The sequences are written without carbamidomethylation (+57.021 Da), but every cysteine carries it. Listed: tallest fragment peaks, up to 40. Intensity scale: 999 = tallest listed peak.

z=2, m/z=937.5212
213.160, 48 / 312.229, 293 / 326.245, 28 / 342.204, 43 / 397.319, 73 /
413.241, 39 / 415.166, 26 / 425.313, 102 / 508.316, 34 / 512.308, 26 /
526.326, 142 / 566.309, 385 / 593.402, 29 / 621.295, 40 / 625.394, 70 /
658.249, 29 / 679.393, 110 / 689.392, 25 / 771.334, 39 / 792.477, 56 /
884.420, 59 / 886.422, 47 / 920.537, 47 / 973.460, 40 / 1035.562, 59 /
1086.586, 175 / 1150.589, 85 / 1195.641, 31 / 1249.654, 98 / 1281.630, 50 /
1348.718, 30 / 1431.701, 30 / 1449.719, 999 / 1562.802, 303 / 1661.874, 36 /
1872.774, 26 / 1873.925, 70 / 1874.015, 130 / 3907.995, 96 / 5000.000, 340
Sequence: LVVLPAMDDQLLPFFR
Est. probability: 99%
Elemental formula: C89H140N20O22S
Calculated monoisotopic mass: 1873.0172 Da
Error: +5.7 ppm
Explained intensity: 67%
Precursor neutral mass: 1873.028 Da
Peak identities: [(1449.719, "y12"), (566.309, "y4"), (1562.802, "y13"), (312.229, "b3"), (1874.015, "parent"), (679.393, "y5"), (425.313, "b4"), (1150.589, "y9"), (397.319, "a4"), (1035.562, "y8"), (792.477, "y6"), (1281.630, "y10"), (213.160, "b2"), (920.537, "y7"), (1661.874, "y14"), (1195.641, "b11"), (1431.701, "y12-H2O"), (658.249, "internal-PAMDDQ"), (593.402, "b6"), (415.166, "internal-PAMD")]

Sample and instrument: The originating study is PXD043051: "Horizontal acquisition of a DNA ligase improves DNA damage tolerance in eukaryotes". Species: Adineta vaga. Experimental condition: material: whole animal soluble protein extract. The proteins had been digested by trypsin. Acquisition was done on timsTOF Pro.